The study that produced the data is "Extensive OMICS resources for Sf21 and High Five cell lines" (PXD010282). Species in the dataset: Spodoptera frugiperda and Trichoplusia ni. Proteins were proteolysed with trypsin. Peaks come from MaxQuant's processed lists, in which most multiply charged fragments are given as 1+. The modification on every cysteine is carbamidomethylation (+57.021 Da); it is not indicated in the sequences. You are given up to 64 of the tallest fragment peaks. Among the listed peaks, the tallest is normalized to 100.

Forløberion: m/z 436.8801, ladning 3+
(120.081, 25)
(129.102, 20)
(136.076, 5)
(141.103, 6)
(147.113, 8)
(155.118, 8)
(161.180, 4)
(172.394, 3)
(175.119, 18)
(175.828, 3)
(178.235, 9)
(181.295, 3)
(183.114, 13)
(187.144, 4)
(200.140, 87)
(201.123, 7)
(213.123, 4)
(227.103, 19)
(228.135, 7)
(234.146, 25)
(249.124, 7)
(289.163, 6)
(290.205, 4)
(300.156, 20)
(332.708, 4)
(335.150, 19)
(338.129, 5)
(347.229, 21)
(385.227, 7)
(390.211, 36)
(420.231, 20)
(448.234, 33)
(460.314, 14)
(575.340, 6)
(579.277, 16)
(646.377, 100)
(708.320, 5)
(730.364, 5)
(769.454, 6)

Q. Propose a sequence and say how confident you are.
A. KTLEEEMLCR
Probability correct: 0.99
Other candidates: none in contention

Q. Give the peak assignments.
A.
175.12	y1
213.12	b2-NH3
335.15	y2
448.23	y3
579.28	y4
708.32	y5
730.36	b6

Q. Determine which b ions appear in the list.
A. b6.

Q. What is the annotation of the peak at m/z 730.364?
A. m/z 730.364 is due to b6, that is, the first 6 residues (KTLEEE), charge 1+.

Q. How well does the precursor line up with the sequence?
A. The calculated m/z equals 436.8811; accordingly, the error equals -2.2 ppm.